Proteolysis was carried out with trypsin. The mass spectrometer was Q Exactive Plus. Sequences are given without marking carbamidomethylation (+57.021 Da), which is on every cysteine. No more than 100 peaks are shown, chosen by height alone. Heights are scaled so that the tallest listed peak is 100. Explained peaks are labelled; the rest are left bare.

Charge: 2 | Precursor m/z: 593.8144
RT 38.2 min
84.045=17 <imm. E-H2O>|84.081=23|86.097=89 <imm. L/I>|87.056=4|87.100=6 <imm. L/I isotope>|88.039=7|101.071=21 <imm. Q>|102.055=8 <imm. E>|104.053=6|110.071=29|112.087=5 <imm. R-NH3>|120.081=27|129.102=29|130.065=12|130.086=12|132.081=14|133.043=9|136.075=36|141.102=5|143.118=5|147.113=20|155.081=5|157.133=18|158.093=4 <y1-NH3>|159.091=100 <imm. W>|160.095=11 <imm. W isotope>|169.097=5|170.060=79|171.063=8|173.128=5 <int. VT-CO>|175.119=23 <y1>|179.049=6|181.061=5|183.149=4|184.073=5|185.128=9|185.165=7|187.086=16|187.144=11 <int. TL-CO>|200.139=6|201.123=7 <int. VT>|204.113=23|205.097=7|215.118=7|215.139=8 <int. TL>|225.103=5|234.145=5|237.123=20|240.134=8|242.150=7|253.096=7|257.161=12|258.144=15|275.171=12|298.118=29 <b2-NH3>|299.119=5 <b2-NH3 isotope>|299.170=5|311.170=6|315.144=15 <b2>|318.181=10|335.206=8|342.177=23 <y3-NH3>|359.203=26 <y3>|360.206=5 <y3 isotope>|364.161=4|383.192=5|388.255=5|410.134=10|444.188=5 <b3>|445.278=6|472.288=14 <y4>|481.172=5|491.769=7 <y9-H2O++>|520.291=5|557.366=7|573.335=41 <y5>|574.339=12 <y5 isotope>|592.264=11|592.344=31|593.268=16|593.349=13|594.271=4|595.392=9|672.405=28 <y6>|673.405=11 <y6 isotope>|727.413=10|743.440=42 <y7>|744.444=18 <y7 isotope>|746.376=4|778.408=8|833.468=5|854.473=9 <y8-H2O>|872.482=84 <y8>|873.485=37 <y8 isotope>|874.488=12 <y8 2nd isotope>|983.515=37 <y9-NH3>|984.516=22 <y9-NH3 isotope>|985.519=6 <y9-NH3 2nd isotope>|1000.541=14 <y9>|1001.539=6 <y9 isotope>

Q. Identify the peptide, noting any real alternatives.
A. {"WQEAVTLPSR": 0.99}

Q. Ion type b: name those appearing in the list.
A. b2 and b3.

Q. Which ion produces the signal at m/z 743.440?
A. m/z 743.440 represents y7, namely the last 7 residues (AVTLPSR), charge 1+.

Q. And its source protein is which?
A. Uncharacterized protein (LOC101117846, A0AC11CUK2), residues 910 to 919; it is shared, with other genes numbering 1.